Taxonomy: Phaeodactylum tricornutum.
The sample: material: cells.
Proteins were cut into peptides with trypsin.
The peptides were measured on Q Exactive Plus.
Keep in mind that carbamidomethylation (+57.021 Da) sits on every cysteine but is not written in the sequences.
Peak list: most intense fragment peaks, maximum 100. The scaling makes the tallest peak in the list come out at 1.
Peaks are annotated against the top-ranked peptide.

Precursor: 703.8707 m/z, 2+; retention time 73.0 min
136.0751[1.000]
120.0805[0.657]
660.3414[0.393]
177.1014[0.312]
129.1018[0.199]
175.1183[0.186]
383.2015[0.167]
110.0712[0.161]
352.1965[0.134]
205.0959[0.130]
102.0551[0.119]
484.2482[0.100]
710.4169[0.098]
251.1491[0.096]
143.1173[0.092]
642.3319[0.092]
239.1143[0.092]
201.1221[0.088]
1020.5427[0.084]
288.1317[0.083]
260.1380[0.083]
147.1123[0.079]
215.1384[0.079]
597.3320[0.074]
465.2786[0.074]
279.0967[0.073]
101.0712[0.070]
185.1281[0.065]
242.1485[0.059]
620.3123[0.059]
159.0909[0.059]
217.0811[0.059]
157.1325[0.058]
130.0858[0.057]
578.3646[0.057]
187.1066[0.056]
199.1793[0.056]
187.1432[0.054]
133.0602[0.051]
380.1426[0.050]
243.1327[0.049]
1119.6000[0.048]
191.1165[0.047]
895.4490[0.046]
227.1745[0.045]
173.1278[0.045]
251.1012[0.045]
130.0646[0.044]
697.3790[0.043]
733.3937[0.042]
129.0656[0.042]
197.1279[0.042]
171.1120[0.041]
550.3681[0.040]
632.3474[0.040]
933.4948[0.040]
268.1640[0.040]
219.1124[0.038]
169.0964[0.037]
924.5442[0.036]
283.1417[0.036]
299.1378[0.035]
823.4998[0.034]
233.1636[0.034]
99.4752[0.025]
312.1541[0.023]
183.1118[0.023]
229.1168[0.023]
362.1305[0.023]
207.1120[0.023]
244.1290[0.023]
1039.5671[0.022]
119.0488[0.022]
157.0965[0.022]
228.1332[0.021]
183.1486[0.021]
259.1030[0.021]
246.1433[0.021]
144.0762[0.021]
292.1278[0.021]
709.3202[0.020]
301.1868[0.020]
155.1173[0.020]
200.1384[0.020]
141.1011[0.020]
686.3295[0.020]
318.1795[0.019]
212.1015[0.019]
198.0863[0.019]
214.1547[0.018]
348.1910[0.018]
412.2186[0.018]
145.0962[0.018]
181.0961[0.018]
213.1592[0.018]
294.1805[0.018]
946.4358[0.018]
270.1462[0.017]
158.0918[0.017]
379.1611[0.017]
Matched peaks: 110.07 imm(H), 120.08 imm(F), 133.06 y1, 136.08 imm(Y), 177.10 a2, 205.10 b2, 228.13 y2-H2O, 229.12 y2-NH3, 246.14 y2, 352.20 int LTH, 362.13 int YDT-H2O, 380.14 int YDT, 383.20 y3, 465.28 int LLTH, 484.25 y4, 597.33 y5, 710.42 y6, 823.50 y7, 924.54 y8, 1039.57 y9
Best hit: GFYDTLLLTHLN
Certainty: very high
Modifications: none; Precursor error: +1.9 ppm; Intensity explained: 44%; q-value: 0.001; Protein match: Ribulose bisphosphate carboxylase large chain (rbcL, Q9TK52); Location: 347-358; Organism: Phaeodactylum tricornutum; Neutral mass: 1405.727 Da; Stretches of unproven order: G1-F2